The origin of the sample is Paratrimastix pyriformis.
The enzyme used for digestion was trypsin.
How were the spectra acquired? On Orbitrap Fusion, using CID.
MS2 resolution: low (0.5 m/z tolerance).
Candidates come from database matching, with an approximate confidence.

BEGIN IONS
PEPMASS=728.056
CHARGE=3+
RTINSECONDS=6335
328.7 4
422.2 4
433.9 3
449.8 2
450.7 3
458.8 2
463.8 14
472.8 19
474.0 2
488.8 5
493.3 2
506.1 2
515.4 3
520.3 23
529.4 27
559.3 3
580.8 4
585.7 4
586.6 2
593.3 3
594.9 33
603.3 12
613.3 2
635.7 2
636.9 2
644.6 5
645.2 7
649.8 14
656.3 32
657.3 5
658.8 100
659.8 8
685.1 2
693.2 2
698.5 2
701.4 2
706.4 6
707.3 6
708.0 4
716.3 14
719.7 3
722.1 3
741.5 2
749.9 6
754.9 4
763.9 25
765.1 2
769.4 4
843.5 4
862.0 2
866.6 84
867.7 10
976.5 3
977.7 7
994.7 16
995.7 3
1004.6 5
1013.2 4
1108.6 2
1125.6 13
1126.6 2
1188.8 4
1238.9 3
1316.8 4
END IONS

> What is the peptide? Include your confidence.
(tmt)-YEALHTLMQPLPPGTER [99%]

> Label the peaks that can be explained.
328.7 → y6++
433.9 → y8++
463.8 → b6-H2O++
472.8 → b6++
520.3 → b7-H2O++
529.4 → b7++
559.3 → y5
593.3 → b3
594.9 → b8++
649.8 → b9-H2O++
656.3 → y6
657.3 → y6 13C
658.8 → b9++
706.4 → b4
763.9 → b11++
769.4 → y7
843.5 → b5
866.6 → y8
867.7 → y8 13C
994.7 → y9
995.7 → y9 13C
1004.6 → b16++
1125.6 → y10
1126.6 → y10 13C
1188.8 → b8
1316.8 → b9

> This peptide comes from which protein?
Poly [ADP-ribose] polymerase (PAPYR_5894, A0ABQ8UHS5), residues 323 to 339.

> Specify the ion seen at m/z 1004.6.
The peak at m/z 1004.6 belongs to b16++, i.e. the first 16 residues (YEALHTLMQPLPPGTE), charge 2+.